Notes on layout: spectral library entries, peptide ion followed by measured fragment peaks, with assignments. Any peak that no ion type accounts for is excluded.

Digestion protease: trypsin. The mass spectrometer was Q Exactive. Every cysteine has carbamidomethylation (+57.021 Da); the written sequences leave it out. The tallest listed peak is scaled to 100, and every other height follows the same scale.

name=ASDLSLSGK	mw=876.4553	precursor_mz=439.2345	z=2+
m/z	height [%]	label
84.0815	22	immonium K-NH3
86.0972	100	immonium L/I
88.0401	11	immonium D
129.1025	18	y_1-H2O
130.0866	9	y_1-NH3
131.0818	37	a_2
141.0661	8	b_2-H2O
147.1130	13	y_1
159.0766	24	b_2
173.1288	9	internal-LS-CO
201.1236	13	internal-LS
204.1345	9	y_2
256.0929	9	b_3-H2O
274.1036	6	b_3
291.1663	19	y_3
404.2506	7	y_4
491.2831	19	y_5
604.3674	9	y_6
719.3950	10	y_7
Probability correct: 99%

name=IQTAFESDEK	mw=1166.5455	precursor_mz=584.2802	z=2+
m/z	height [%]	label
84.0452	2	immonium E-H2O
84.0815	7	immonium K-NH3
86.0971	100	immonium L/I
101.0715	4	immonium Q
102.0554	4	immonium E
120.0811	12	immonium F
129.1025	10	y_1-H2O
147.1128	7	y_1
173.0923	2	internal-TA
225.1237	13	b_2-NH3
242.1498	13	b_2
258.1448	6	y_2-H2O
276.1553	8	y_2
277.1185	4	internal-FE
391.1819	2	y_3
478.2142	7	y_4
607.2570	6	y_5
754.3254	6	y_6
825.3623	6	y_7
908.4019	2	y_8-H2O
926.4109	18	y_8
1037.4451	4	y_9-NH3
Probability correct: 99%

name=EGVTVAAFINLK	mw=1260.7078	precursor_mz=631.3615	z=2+
m/z	height [%]	label
102.0556	8	a_1
120.0812	100	immonium F
129.1025	29	y_1-H2O
143.1180	8	internal-VA-CO
147.1131	12	y_1
157.0975	8	internal-GV
169.0611	7	b_2-H2O
171.1129	7	internal-VA
173.1288	15	internal-VT-CO
183.1132	8	internal-VT-H2O
187.0715	34	b_2
201.1236	18	internal-VT
228.1344	6	internal-IN
258.1450	7	a_3
290.1504	10	internal-AAF
369.1771	21	b_4-H2O
374.2401	15	y_3
487.3244	7	y_4
634.3922	8	y_5
705.4293	13	y_6
776.4681	32	y_7
875.5352	9	y_8
976.5826	15	y_9
Probability correct: 99%

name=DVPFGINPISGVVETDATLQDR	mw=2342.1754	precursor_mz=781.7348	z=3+
m/z	height [%]	label
175.1192	66	y_1
187.1080	87	a_2
201.1232	31	internal-IS
215.1031	12	b_2
215.1392	13	internal-TL
229.1183	21	internal-VE
290.1458	15	y_2
302.1500	39	internal-PFG
312.1557	12	b_3
401.1783	11	y_3-NH3
415.2336	17	internal-PFGI
418.2039	35	y_3
529.2774	56	internal-PFGIN
531.2879	33	y_4
632.3359	58	y_5
703.3747	100	y_6
818.3995	45	y_7
919.4465	56	y_8
1030.4783	18	y_9-H2O
1048.4910	71	y_9
1147.5566	33	y_10
1390.6774	19	y_13
Probability correct: 99%